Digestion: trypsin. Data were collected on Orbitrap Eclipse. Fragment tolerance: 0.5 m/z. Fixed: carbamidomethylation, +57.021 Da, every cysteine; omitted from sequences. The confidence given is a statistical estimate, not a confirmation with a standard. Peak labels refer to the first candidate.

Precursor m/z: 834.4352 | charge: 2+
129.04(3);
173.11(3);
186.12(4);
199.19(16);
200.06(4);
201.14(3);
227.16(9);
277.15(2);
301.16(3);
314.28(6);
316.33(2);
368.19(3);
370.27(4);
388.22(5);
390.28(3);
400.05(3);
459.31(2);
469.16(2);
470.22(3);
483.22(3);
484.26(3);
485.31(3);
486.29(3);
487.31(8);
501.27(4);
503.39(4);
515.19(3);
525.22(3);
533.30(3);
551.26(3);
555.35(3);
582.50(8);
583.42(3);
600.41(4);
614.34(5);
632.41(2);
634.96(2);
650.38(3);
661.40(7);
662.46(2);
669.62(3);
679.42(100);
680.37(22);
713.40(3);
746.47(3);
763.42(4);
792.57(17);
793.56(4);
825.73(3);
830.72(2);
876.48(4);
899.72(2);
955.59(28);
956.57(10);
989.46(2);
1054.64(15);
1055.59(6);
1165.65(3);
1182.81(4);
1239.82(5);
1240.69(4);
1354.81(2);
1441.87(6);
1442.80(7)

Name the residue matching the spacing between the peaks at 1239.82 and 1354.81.
The distance between the peaks is 114.99, which fits the residue mass of aspartate (D), 115.03.

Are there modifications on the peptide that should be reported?
Nope.

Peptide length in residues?
Residues: 16.

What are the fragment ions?
525.22,y(5)
582.50,y(6) +G
679.42,y(7) +P
792.57,y(8) +I
955.59,y(9) +Y
1054.64,y(10) +V
1182.81,y(11) +Q
1239.82,y(12) +G
1354.81,y(13) +D
1441.87,y(14) +S
227.16,b(2) +IL
314.28,b(3) +S
614.34,b(6) +DGQ
713.40,b(7) +V
876.48,b(8) +Y
989.46,b(9) +I
277.15,y(2)-NH3
661.40,y(7)-H2O
1165.65,y(11)-NH3
199.19,a(2)
583.42,y(6) isotope
680.37,y(7) isotope
793.56,y(8) isotope
956.57,y(9) isotope
1055.59,y(10) isotope
1240.69,y(12) isotope

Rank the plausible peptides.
{"ILSDGQVYIPGSGSFK": "very strong, 99%"}

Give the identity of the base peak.
The peak at m/z 679.42 is assigned to y(7), which represents the last 7 residues (PGSGSFK), charge 1+.

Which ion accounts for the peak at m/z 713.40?
The ion observed at m/z 713.40 is b(7). It represents the first 7 residues (ILSDGQV), charge 1+.